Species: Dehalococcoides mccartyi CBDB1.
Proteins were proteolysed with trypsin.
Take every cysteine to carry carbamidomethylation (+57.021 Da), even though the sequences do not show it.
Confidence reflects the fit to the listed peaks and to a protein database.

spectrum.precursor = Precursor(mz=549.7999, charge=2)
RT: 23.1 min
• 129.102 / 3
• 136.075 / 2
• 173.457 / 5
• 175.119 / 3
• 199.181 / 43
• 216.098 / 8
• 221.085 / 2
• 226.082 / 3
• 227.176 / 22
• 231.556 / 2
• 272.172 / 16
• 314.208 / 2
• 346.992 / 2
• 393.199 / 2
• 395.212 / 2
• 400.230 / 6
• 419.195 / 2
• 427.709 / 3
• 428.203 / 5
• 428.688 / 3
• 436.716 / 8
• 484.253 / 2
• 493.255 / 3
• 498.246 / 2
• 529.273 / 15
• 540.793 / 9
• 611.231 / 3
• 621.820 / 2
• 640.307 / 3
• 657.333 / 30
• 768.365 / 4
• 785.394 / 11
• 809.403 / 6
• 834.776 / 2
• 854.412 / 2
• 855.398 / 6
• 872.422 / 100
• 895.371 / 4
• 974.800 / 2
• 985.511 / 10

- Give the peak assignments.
  y1 (175.119), y2 (272.172), y3 (400.230), y4 (529.273), y5 (657.333), y6 (785.394), y6^2 (393.199), y7 (872.422), y7^2 (436.716), y8 (985.511), y8^2 (493.255), b2 (227.176), b3 (314.208), y5-NH3 (640.307), y6-NH3 (768.365), y7-H2O (854.412), y7-NH3 (855.398), y7-H2O^2 (427.709), y7-NH3^2 (428.203), y8-H2O^2 (484.253), a2 (199.181), precursor-H2O^2 (540.793), internal SQ (216.098)

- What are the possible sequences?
  LLSQQEQPR, 99%

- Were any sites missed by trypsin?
  There are none.

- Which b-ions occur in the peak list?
  b2 and b3.